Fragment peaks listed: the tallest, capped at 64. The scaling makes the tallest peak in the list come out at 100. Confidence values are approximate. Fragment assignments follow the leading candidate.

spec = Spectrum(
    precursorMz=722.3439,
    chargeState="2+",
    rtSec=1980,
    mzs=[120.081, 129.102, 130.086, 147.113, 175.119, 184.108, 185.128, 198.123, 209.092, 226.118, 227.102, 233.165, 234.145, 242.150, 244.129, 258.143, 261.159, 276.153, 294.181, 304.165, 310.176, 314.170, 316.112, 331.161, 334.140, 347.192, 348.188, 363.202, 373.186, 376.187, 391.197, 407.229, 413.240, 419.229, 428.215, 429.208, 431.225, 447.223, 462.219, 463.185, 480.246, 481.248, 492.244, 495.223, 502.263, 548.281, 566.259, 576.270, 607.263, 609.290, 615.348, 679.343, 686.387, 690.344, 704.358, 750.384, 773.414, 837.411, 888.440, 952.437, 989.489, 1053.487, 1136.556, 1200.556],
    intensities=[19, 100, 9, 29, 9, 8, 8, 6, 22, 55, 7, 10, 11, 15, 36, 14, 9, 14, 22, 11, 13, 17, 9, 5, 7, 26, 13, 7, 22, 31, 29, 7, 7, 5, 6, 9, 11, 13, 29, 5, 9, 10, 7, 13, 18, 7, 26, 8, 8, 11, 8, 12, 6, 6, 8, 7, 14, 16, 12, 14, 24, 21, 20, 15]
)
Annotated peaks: 147.113 = y1, 234.145 = y2, 348.188 = y3, 495.223 = y4, 566.259 = y5, 679.343 = y6, 750.384 = y7, 837.411 = y8, 952.437 = y9, 1053.487 = y10, 1200.556 = y11, 244.129 = b2, 391.197 = b3, 492.244 = b4, 129.102 = y1-H2O, 130.086 = y1-NH3, 331.161 = y3-NH3, 431.225 = y4-CH4SO, 502.263 = y5-CH4SO, 615.348 = y6-CH4SO, 686.387 = y7-CH4SO, 773.414 = y8-CH4SO, 888.440 = y9-CH4SO, 989.489 = y10-CH4SO, 1136.556 = y11-CH4SO, 226.118 = b2-H2O, 227.102 = b2-NH3, 373.186 = b3-H2O, 363.202 = a3, 690.344 = prec-CH4SO²⁺, 120.081 = F immonium
Top candidate: DKFTDSAIAM(ox)NSK
Probability: 99%
Other possibilities: none
Elemental formula: C60H98N16O23S
Monoisotopic mass: 1442.6711 Da
Mass error: +1.5 ppm
Matched intensity: 60%
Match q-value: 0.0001
From protein: Ataxin-2-like protein (ATXN2L, Q8WWM7)
Position in protein: 206-218
Taxon: Homo sapiens
Order not shown by the fragments: D1-K2

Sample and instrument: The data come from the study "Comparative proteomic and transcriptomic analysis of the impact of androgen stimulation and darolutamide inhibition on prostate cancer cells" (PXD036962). The sample originates from Homo sapiens. Experimental condition: strain: VCaP; material: prostate cancer cell line. The peptides result from digestion with trypsin. The peptide ions were fragmented by HCD; the mass spectrometer was Q Exactive Plus.